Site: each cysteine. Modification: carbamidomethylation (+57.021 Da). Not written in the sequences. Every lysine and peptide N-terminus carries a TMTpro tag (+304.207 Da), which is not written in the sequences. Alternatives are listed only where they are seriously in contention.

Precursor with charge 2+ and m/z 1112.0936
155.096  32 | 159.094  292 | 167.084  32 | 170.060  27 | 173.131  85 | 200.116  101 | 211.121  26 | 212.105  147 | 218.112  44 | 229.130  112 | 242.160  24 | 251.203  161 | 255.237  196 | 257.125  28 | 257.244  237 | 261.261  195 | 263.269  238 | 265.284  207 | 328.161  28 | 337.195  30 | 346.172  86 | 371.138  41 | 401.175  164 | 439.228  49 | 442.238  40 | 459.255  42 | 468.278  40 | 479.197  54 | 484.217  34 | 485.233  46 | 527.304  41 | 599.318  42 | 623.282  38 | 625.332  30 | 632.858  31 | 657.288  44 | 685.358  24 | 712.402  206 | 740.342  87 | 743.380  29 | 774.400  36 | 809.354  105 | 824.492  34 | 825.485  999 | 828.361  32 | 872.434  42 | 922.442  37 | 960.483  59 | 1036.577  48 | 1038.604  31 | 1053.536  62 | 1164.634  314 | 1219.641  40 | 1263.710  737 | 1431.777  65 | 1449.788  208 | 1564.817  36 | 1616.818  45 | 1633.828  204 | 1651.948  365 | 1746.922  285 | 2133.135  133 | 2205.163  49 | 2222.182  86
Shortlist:
- YMLLPNQVWDSIIQQA (99%)
Elemental formula: C96[13C]7H160N22[15N]2O28S | Theoretical neutral mass: 2222.1730 Da | Explained intensity: 55% | Precursor neutral mass: 2222.173 Da
Annotated peaks: y2 +QA (218.112); y3 +Q (346.172); y4 +I (459.255); y7 +DSI (774.400); y8 +W (960.483); b1 +Y (468.278); b2 +M (599.318); b3 +L (712.402); b4 +L (825.485); b6 +PN (1036.577); b7 +Q (1164.634); b8 +V (1263.710); b9 +W (1449.788); b10 +D (1564.817); y3-H2O (328.161); b9-H2O (1431.777); b11-H2O (1633.828); b12-H2O (1746.922); internal-PN (212.105); internal-QQ-CO (229.130); internal-QQ (257.125); internal-PNQV (439.228); immonium W (159.094)

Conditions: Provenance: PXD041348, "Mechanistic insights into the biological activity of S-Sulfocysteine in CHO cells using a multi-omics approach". The biological material was derived from Cricetulus griseus. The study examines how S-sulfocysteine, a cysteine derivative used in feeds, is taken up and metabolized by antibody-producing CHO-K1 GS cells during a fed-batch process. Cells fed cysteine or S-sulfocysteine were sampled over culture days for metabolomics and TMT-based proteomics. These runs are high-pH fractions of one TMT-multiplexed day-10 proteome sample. Recorded for this sample: run type: fraction series; strain: CHO-K1 GS; material: cells; extract: tryptic peptides, high pH reversed-phase fraction; fraction: fraction 4. The sample was digested using trypsin. The mass spectrometer used for acquisition was timsTOF Pro.